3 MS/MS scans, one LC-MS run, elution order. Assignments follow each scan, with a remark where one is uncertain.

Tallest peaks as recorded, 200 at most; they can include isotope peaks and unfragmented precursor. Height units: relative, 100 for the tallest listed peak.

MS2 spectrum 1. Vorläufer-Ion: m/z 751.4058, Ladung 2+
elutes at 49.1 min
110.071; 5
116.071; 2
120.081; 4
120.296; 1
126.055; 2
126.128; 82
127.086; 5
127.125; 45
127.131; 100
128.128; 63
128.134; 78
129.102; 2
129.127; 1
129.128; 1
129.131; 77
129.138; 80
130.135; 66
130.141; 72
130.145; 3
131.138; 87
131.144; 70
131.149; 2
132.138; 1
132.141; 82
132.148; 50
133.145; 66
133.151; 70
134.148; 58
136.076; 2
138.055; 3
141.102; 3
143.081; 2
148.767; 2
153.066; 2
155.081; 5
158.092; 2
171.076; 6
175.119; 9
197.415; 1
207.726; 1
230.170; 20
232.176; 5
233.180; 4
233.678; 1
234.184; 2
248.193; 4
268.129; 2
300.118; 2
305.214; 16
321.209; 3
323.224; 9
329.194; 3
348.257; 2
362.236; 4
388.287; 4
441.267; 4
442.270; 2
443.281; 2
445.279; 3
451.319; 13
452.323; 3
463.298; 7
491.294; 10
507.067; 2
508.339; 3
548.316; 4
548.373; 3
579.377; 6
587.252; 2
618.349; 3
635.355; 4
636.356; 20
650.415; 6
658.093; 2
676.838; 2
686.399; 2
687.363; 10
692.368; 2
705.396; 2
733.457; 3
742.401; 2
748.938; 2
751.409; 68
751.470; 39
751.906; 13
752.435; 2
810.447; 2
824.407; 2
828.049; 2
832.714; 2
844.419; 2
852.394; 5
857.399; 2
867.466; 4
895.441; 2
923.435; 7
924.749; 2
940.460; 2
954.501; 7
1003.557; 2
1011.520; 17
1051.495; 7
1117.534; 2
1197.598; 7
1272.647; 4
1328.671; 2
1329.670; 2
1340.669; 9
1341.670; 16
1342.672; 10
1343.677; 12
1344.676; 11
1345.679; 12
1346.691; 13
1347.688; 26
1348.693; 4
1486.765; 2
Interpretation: [TMTpro]-WGSGC[Carbamidomethyl]AQK[TMTpro]
Confidence: confident
Calculated mass: 1500.8004 Da
Order taken from the database: none
Peak assignments: 126.128 is tag reporter; 127.125 is tag reporter; 127.131 is tag reporter; 128.128 is tag reporter; 128.134 is tag reporter; 129.127 is tag reporter; 129.128 is tag reporter; 129.131 is tag reporter; 129.138 is tag reporter; 130.135 is tag reporter; 130.141 is tag reporter; 130.145 is tag reporter; 131.138 is tag reporter; 131.144 is tag reporter; 131.149 is tag reporter; 132.138 is tag reporter; 132.141 is tag reporter; 132.148 is tag reporter; 133.145 is tag reporter; 133.151 is tag reporter; 134.148 is tag reporter; 305.214 is cleaved tag; 451.319 is y1; 452.323 is y1 isotope; 463.298 is a1; 491.294 is b1; 548.316 is b2; 579.377 is y2; 650.415 is y3; 692.368 is b4; 742.401 is p-18^2+; 751.409 is p^2+; 751.906 is p^2+ isotope; 810.447 is y4; 824.407 is a5; 852.394 is b5; 867.466 is y5; 895.441 is a6; 923.435 is b6; 954.501 is y6; 1011.520 is y7; 1051.495 is b7

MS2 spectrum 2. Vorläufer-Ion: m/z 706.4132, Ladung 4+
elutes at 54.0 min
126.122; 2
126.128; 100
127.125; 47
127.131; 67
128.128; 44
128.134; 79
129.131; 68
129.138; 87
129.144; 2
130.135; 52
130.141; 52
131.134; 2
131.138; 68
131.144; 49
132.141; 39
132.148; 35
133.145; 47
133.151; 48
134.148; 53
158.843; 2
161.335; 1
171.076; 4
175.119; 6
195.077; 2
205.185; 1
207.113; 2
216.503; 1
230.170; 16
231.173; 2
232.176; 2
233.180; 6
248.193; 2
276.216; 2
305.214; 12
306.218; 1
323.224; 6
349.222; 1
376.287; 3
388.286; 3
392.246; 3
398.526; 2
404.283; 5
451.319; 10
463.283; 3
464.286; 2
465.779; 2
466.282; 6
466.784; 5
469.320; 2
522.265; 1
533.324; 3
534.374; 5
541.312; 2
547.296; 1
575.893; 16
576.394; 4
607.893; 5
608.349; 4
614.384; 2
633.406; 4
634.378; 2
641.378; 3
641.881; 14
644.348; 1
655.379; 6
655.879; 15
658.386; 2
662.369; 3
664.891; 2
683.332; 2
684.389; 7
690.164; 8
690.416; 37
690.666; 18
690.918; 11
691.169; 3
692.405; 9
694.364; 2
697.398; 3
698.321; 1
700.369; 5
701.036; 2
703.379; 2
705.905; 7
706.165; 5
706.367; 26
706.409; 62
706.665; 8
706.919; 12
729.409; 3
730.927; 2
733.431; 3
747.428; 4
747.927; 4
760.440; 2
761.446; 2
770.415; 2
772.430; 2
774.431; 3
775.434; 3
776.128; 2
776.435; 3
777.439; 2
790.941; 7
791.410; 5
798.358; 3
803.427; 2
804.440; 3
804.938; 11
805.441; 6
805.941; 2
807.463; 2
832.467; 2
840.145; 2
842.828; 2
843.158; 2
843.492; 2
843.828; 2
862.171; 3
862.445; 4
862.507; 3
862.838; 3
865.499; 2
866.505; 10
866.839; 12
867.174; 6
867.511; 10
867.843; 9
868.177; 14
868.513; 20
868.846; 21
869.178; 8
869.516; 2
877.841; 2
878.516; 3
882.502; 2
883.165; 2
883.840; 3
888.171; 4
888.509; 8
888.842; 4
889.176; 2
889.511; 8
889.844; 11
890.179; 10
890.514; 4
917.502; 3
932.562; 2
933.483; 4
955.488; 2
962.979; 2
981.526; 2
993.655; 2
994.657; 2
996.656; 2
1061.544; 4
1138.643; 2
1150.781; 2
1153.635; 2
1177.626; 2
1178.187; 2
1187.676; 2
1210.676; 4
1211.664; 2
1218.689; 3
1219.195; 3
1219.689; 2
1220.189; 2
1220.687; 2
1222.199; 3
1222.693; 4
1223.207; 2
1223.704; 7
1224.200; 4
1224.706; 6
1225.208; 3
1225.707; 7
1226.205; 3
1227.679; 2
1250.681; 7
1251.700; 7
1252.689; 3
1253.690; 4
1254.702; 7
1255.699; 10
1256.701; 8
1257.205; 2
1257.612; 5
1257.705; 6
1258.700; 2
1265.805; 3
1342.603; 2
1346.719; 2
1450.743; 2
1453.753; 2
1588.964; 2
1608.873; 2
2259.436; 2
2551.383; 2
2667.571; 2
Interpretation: [TMTpro]-VEEEAAQK[TMTpro]N[Deamidated]M[Oxidation]ALK[TMTpro]K[TMTpro]
Confidence: fairly confident
Calculated mass: 2821.6366 Da
Order taken from the database: A11-K13
Peak assignments: 126.122 is tag reporter; 126.128 is tag reporter; 127.125 is tag reporter; 127.131 is tag reporter; 128.128 is tag reporter; 128.134 is tag reporter; 129.131 is tag reporter; 129.138 is tag reporter; 129.144 is tag reporter; 130.135 is tag reporter; 130.141 is tag reporter; 131.134 is tag reporter; 131.138 is tag reporter; 131.144 is tag reporter; 132.141 is tag reporter; 132.148 is tag reporter; 133.145 is tag reporter; 133.151 is tag reporter; 134.148 is tag reporter; 305.214 is cleaved tag; 306.218 is cleaved tag isotope; 376.287 is a1; 404.283 is b1; 451.319 is y1; 533.324 is b2; 534.374 is y4^2+; 575.893 is y5-64^2+; 576.394 is y5-64^2+ isotope; 607.893 is y5^2+; 634.378 is a3; 662.369 is b3; 690.416 is p-64^4+; 690.666 is p-64^4+ isotope; 690.918 is p-64^4+ 2nd isotope; 691.169 is p-64^4+ 3rd isotope; 747.428 is b8^2+; 747.927 is b8^2+ isotope; 791.410 is b4; 804.938 is b9^2+; 805.441 is b9^2+ isotope; 805.941 is b9^2+ 2nd isotope; 862.445 is b5; 933.483 is b6; 1061.544 is b7; 1150.781 is y5-64; 1265.805 is y6-64; 1608.873 is b9

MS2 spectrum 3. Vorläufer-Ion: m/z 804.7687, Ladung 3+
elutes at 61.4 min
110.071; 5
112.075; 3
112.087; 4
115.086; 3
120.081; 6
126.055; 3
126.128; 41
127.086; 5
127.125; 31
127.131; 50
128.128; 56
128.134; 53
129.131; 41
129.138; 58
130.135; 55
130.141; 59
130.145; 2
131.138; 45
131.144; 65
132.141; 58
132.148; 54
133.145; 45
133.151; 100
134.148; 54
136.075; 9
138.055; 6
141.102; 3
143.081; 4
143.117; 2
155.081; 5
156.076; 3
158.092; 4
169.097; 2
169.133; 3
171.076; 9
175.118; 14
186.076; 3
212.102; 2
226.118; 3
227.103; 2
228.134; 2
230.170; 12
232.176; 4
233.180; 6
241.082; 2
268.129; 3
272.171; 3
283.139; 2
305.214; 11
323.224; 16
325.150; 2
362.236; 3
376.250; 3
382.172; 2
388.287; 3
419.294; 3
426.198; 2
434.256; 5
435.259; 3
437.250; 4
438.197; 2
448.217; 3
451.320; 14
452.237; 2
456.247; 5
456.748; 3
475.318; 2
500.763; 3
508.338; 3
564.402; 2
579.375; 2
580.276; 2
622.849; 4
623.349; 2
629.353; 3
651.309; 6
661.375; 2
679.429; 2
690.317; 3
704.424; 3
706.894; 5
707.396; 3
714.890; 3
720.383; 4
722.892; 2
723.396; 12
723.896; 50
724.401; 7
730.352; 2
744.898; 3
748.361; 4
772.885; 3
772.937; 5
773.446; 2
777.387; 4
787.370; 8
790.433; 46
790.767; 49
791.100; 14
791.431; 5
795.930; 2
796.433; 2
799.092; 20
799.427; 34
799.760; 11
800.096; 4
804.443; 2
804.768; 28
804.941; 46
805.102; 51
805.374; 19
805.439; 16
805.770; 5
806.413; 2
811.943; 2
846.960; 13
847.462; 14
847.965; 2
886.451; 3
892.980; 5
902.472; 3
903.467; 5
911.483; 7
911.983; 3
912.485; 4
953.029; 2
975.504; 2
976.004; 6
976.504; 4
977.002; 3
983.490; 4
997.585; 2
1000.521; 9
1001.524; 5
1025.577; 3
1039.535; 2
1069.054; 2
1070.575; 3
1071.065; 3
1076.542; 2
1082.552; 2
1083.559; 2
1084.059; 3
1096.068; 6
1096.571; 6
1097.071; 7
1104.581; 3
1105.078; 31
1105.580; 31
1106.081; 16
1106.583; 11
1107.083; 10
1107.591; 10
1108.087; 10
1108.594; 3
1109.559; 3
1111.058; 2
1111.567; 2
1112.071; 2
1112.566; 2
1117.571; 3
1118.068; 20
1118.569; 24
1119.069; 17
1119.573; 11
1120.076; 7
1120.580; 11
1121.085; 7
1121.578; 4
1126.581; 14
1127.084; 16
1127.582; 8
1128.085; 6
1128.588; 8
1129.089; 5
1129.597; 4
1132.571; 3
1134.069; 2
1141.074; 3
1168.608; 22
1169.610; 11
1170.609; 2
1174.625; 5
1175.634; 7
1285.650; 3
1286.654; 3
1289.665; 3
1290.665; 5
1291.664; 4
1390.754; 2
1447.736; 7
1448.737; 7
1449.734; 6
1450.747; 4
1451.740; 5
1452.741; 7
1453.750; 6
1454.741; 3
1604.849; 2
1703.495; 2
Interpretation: [TMTpro]-R[Deamidated]EEAPSLRPAPPPISGGGYR
Confidence: tentative
Peak assignments: 112.087 is Imm-R-17; 126.128 is tag reporter; 127.125 is tag reporter; 127.131 is tag reporter; 128.128 is tag reporter; 128.134 is tag reporter; 129.131 is tag reporter; 129.138 is tag reporter; 130.135 is tag reporter; 130.141 is tag reporter; 130.145 is tag reporter; 131.138 is tag reporter; 131.144 is tag reporter; 132.141 is tag reporter; 132.148 is tag reporter; 133.145 is tag reporter; 133.151 is tag reporter; 134.148 is tag reporter; 136.075 is Imm-Y; 158.092 is y1-17; 175.118 is y1; 305.214 is cleaved tag; 452.237 is y9^2+; 500.763 is y10^2+; 622.849 is b8^2+; 623.349 is b8^2+ isotope; 706.894 is b10^2+; 707.396 is b10^2+ isotope; 720.383 is b3; 799.092 is p-17^3+; 799.427 is p-17^3+ isotope; 799.760 is p-17^3+ 2nd isotope; 800.096 is p-17^3+ 3rd isotope; 804.768 is p^3+; 805.102 is p^3+ isotope; 805.439 is p^3+ 2nd isotope; 805.770 is p^3+ 3rd isotope; 806.413 is y8; 846.960 is y17^2+; 847.462 is y17^2+ isotope; 847.965 is y17^2+ 2nd isotope; 902.472 is y18-18^2+; 903.467 is y9; 911.483 is y18^2+; 911.983 is y18^2+ isotope; 912.485 is y18^2+ 2nd isotope; 975.504 is b6; 976.004 is y19^2+; 976.504 is y19^2+ isotope; 977.002 is y19^2+ 2nd isotope; 983.490 is y10-17; 1000.521 is y10; 1001.524 is y10 isotope; 1070.575 is b7-18; 1168.608 is y12; 1169.610 is y12 isotope; 1170.609 is y12 2nd isotope; 1604.849 is y16-17

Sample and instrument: Material from Homo sapiens was analysed. The proteins were cleaved with trypsin. The mass spectrometer used was Orbitrap Exploris 480, with HCD as the fragmentation method.